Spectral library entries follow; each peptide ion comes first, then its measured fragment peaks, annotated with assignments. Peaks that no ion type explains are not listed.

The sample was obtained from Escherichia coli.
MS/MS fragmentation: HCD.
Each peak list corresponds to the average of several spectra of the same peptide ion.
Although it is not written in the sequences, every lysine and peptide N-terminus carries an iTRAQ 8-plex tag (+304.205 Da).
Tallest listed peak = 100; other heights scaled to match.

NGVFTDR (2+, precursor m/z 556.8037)
157.11 3 "y1-H2O"
158.09 14 "y1-NH3"
175.12 100 "y1"
273.12 10 "y2-NH3"
290.15 3 "y2"
305.21 10 "tag ion"
374.17 7 "y3-NH3"
391.20 5 "y3"
419.25 17 "b1"
476.28 16 "b2"
521.24 5 "y4-NH3"
538.26 8 "y4"
547.35 7 "a3"
547.80 5 "prec-H2O(2+)"
548.29 9 "prec-NH3(2+)"
575.35 16 "b3"
637.33 3 "y5"
694.35 13 "y6"
722.41 6 "b4"
938.49 8 "b6"
P(correct): 0.99

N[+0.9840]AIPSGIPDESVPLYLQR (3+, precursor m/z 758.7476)
101.07 13 "Q immonium"
102.06 8 "E immonium"
136.08 16 "Y immonium"
175.12 24 "y1"
224.10 17 "internal-PSG-H2O"
242.11 7 "internal-PSG"
286.15 5 "y2-NH3"
305.21 15 "tag ion"
342.13 32 "internal-PDE"
374.21 9 "internal-PLY"
395.24 4 "y6(2+)"
416.26 6 "y3"
420.24 43 "b1"
429.16 15 "internal-PDES"
491.28 39 "b2"
528.23 28 "internal-PDESV"
576.36 7 "a3"
579.33 10 "y4"
586.35 8 "b3-H2O"
604.36 60 "b3"
692.41 4 "y5"
772.44 7 "y6-NH3"
789.47 100 "y6"
827.46 6 "b6-H2O"
845.47 34 "b6"
888.54 7 "y7"
919.49 5 "y17-NH3(2+)"
930.56 11 "a7"
958.55 33 "b7"
975.57 11 "y8"
1104.61 11 "y9"
1219.64 8 "y10"
1316.69 25 "y11"
P(correct): 0.99